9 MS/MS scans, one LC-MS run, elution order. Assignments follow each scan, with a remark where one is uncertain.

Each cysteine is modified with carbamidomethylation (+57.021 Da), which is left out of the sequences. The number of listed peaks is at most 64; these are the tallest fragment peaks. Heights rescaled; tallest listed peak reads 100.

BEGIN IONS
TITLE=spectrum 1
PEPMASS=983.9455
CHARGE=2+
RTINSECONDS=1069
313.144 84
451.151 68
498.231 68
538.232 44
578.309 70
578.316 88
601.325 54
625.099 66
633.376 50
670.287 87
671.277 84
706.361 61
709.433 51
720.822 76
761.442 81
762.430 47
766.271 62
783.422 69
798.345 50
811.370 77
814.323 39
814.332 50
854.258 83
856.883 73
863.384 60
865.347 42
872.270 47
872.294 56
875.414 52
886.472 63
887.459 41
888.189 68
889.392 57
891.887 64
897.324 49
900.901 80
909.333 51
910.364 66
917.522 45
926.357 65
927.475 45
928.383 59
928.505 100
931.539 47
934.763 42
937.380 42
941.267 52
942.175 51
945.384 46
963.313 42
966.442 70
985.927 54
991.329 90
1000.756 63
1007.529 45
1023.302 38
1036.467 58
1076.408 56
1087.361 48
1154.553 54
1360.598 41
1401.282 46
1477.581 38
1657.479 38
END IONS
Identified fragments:
578.32  y6
706.36  y7 +Q
313.14  b4
498.23  b6 +AN
670.29  b8 +GD
814.33  b10 +GS
945.38  b11 +M
538.23  b7-NH3
Top hit: PASGANGDGSMSQTQSGSTVK (confidence 0.75)

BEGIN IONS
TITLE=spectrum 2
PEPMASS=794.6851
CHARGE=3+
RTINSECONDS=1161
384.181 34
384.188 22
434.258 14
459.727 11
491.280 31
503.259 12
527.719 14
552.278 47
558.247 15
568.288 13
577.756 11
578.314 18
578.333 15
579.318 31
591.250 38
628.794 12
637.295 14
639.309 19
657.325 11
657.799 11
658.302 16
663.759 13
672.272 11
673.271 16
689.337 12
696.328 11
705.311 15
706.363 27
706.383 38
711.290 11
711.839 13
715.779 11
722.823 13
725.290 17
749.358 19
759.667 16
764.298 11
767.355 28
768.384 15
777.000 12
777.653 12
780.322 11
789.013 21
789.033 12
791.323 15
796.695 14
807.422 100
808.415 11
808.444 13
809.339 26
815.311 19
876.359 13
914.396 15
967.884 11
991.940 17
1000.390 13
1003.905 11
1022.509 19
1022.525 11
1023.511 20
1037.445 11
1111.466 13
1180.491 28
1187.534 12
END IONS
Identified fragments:
434.26  y4
491.28  y5 +G
578.31  y6 +S
706.38  y7 +Q
807.42  y8 +T
1022.51  y10 +SQ
722.82  y14++
384.19  b4
552.28  b6 +PA
639.31  b7 +S
696.33  b8 +G
767.36  b9 +A
689.34  y7-NH3
459.73  y9-NH3++
749.36  b9-H2O
1180.49  b14-NH3
789.01  p-NH3+++
1023.51  y10 isotope
Top hit: APNTPASGANGDGSM[+31.9898]SQTQSGSTVK (confidence 0.85)

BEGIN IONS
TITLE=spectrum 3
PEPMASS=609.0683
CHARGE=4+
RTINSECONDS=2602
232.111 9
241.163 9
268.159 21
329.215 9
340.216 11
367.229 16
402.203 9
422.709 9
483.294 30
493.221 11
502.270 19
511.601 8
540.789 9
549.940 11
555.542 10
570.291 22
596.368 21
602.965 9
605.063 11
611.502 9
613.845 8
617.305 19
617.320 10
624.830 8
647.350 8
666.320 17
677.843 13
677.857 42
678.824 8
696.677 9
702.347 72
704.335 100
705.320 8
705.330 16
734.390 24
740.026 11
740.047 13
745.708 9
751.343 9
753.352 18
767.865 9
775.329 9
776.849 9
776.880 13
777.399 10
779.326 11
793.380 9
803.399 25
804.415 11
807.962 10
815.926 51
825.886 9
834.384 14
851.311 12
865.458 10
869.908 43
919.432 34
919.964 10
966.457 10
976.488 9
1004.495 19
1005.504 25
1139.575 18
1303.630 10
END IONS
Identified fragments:
502.27  y4
617.31  y5 +D
704.34  y6 +S
803.40  y7 +V
402.20  y7++
966.46  y8 +Y
677.86  b13++
734.39  b14++ +L
815.93  b15++ +Y
865.46  b16++ +V
Top hit: SRLP[+15.9949]GIVAEGRSDLYVSDAFHK (confidence 0.30)

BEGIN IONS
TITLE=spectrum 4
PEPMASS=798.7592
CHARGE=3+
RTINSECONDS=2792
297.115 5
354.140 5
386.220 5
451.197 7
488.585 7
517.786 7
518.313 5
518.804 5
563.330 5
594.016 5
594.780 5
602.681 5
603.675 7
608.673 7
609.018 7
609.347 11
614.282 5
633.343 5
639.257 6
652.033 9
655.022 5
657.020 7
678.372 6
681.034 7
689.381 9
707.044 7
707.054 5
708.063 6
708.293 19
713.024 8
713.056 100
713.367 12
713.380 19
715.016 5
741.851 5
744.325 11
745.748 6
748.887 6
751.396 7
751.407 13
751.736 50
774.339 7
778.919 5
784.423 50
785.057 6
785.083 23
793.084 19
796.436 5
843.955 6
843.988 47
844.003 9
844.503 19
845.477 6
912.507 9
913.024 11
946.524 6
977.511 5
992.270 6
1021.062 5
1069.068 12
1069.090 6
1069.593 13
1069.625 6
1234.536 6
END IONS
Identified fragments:
386.22  y3 +PNR
689.38  y12++
843.99  y15++ +PVL
912.51  y16++ +H
1069.09  y19++ +PSE
713.06  y19+++
751.40  y20+++ +D
708.29  b6
946.52  y8-NH3
793.08  p-NH3+++
1069.59  y19++ isotope
Top hit: [+43.0058]-VDPSEHPVLLTEAPLNPRPNR (confidence 0.35)

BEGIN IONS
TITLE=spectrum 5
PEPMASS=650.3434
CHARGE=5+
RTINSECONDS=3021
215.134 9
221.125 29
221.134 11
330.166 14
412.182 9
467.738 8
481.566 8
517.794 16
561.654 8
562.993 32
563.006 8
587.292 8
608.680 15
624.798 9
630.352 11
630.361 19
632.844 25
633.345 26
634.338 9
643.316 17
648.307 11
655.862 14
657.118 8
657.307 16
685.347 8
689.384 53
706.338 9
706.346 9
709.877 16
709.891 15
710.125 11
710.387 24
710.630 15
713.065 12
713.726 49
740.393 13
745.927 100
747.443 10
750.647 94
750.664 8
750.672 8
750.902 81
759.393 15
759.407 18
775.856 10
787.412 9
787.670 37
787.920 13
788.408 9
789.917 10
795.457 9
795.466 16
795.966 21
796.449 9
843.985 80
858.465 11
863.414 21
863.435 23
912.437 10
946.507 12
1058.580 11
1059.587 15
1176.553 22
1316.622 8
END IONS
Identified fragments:
517.79  y9++
632.84  y11++ +TE
689.38  y12++ +L
745.93  y13++ +L
795.46  y14++ +V
843.99  y15++ +P
562.99  y15+++
608.68  y16+++ +H
713.07  y19+++ +PSE
412.18  b3 +TFY
648.31  b11++
946.51  y8-NH3
221.13  a2
330.17  TDL internal
633.35  y11++ isotope
Top hit: TFYTDLRVDPSEHPVLLTEAPLNPRPNR (confidence 0.90)

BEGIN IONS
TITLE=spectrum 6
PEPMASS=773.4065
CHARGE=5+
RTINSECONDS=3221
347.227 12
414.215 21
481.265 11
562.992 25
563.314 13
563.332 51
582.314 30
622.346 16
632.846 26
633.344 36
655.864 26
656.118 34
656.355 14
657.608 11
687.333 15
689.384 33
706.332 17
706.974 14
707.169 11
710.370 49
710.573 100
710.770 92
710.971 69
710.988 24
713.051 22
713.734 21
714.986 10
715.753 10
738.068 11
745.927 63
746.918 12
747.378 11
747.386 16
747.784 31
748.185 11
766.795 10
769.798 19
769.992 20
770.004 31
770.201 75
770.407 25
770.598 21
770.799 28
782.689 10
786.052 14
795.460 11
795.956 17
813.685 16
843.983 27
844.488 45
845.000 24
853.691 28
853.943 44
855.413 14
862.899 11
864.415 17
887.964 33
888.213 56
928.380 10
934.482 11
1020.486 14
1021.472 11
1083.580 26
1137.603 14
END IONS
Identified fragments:
582.31  y10++
632.85  y11++ +T
689.38  y12++ +L
745.93  y13++ +L
795.46  y14++ +V
843.98  y15++ +P
562.99  y15+++
713.05  y19+++
1137.60  y29+++
710.37  y30^5 +H
864.42  b6
1020.49  b16++
622.35  y5-NH3
855.41  b13-NH3++
769.80  p-H2O^5
769.99  p-NH3^5
633.34  y11++ isotope
710.57  y30^5 isotope
710.77  y30^5 2nd isotope
710.97  y30^5 3rd isotope
770.00  p-H2O^5 isotope
770.20  p-H2O^5 2nd isotope
770.41  p-H2O^5 3rd isotope
795.96  y14++ isotope
844.49  y15++ isotope
Top hit: IW[+15.9949]HYTFYTDLRVDPSEHPVLLTEAPLNPRPNR (confidence 0.25) or IWH[+15.9949]YTFYTDLRVDPSEHPVLLTEAPLNPRPNR (confidence 0.05)
Localization is not certain.

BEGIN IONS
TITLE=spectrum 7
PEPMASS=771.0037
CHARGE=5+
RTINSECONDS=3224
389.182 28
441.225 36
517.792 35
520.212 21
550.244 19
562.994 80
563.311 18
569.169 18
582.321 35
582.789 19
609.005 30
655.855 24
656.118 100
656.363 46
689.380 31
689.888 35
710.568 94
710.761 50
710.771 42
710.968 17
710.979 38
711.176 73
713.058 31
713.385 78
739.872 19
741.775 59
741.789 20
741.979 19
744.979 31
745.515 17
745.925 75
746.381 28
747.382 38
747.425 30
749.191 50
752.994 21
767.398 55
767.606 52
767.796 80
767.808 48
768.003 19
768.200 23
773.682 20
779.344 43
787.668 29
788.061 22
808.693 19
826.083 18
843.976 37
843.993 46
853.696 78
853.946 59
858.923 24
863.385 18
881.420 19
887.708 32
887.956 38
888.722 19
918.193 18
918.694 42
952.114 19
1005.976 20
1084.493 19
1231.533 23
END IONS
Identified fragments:
517.79  y9++
582.32  y10++ +E
689.38  y12++ +LT
745.93  y13++ +L
843.99  y15++ +PV
562.99  y15+++
713.06  y19+++
441.23  b3 +IW[+3.9949]H
1231.53  b9
1005.98  b16-NH3++
767.40  p-H2O^5
767.61  p-NH3^5
689.89  y12++ isotope
767.81  p-NH3^5 isotope
768.00  p-NH3^5 2nd isotope
768.20  p-NH3^5 3rd isotope
Top hit: IW[+3.9949]HYTFYTDLRVDPSEHPVLLTEAPLNPRPNR (confidence 0.40)

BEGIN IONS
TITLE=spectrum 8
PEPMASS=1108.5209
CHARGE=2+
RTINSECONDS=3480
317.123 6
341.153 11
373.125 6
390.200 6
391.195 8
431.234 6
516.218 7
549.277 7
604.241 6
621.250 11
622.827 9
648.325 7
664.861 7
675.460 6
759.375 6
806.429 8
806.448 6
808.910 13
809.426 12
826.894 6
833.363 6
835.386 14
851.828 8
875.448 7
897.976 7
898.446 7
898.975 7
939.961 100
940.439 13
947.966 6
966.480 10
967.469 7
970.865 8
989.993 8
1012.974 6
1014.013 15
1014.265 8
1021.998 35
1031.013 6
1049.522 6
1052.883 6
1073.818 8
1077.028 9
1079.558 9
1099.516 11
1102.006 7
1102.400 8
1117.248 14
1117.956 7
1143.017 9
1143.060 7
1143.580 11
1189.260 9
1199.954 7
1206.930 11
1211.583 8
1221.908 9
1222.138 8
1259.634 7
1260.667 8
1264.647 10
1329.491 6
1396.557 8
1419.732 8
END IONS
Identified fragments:
390.20  y4
806.45  y8
966.48  y9 +C
1079.56  y10 +I
939.96  y18++
621.25  b6
835.39  b8 +IT
1012.97  y19-NH3++
1099.52  p-H2O++
Top hit: SSYPGQ[+0.9840]ITGNMICVGFLEGGK (confidence 0.70)

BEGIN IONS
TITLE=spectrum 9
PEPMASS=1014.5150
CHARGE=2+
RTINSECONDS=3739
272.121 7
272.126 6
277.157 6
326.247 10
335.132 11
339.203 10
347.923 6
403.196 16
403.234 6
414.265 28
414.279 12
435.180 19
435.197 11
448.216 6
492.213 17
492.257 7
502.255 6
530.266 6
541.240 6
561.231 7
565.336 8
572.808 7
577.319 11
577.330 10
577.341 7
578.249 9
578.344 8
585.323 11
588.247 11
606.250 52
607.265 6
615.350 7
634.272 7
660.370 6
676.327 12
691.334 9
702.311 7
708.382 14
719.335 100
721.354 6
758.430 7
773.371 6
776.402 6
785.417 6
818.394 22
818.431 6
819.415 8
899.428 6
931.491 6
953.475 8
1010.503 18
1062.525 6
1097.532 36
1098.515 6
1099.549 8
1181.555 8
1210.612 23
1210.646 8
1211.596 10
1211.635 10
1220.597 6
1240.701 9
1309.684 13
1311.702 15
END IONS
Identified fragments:
414.27  y4
577.33  y5 +Y
708.38  y6 +M
953.48  y9 +GST
1010.50  y10 +G
1097.53  y11 +S
1210.61  y12 +L
1309.68  y13 +V
272.13  b2 +[+43.0058]-DL
435.18  b3 +Y
492.21  b4 +G
606.25  b5 +N
719.34  b6 +I
818.39  b7 +V
931.49  b8 +L
588.25  b5-H2O
702.31  b6-NH3
335.13  YGN internal
448.22  LYGN internal
Top hit: [+43.0058]-DLYGNIVLSGGSTMYPGLK (confidence 0.90)

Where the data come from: The sample material stems from Candidatus Lokiarchaeum ossiferum. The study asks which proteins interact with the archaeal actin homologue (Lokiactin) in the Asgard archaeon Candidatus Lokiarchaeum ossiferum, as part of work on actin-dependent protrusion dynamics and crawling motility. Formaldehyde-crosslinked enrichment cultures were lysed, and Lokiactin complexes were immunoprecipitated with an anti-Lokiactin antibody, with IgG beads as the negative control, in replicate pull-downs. The sample: material: formaldehyde-crosslinked cell lysate; treatment: anti-Lokiactin antibody pull-down; extract: immunoprecipitation, on-bead digest. The peptides come from proteins digested with trypsin. Instrument: timsTOF HT.